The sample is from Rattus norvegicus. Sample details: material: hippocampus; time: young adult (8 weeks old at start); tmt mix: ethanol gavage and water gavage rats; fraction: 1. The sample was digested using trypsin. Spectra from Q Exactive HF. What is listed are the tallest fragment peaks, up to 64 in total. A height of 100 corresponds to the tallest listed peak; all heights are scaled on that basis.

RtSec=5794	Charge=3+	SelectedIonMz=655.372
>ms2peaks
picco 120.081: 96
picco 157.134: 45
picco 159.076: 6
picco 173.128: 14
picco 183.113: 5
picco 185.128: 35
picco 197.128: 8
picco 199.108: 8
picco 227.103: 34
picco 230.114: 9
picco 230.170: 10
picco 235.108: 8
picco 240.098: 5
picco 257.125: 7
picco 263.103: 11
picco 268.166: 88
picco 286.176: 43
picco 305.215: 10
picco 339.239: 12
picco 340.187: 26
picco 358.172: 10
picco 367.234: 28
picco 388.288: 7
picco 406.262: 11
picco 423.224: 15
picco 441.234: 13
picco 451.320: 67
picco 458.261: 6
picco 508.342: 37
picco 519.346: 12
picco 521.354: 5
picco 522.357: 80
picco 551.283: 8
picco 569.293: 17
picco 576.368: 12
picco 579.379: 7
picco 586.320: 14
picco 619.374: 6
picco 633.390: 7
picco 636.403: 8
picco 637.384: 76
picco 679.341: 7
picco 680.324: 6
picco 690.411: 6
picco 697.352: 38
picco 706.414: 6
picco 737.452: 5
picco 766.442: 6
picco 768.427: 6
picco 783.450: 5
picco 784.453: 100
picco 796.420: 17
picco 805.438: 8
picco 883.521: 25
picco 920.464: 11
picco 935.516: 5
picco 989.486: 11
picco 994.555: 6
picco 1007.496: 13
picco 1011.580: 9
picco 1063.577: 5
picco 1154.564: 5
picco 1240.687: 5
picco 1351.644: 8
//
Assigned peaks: 451.320: y1; 522.357: y2; 637.384: y3; 784.453: y4; 883.521: y5; 1011.580: y6; 1240.687: y8; 185.128: b2; 286.176: b3; 619.374: y3-18; 766.442: y4-18; 994.555: y6-17; 268.166: b3-18; 367.234: b4-18; 706.414: b7-18; 935.516: b9-18; 1063.577: b10-18; 157.134: a2; 197.128: internal VP; 199.108: internal PE-28; 227.103: internal PE; 230.114: internal TQ; 235.108: internal FD-28; 257.125: internal QQ; 263.103: internal FD; 340.187: internal PEL; 358.172: internal TQQ; 441.234: internal PELT; 569.293: internal PELTQ; 697.352: internal PELTQQ; 120.081: imm F; 305.215: cleaved tag
What it could be:
  ALTVPELTQQVFDAK[+304.2071] [confident, 99%]
Molecular formula: C83[13C]7H147N19[15N]2O27; Matched intensity: 75%; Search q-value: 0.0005; Protein: Tubulin beta-5 chain (Tubb5, P69897); Species: Rattus norvegicus; Precursor neutral mass: 1963.094 Da; Residues whose order the peaks leave open: A1-L2, V4-L7, T8-Q9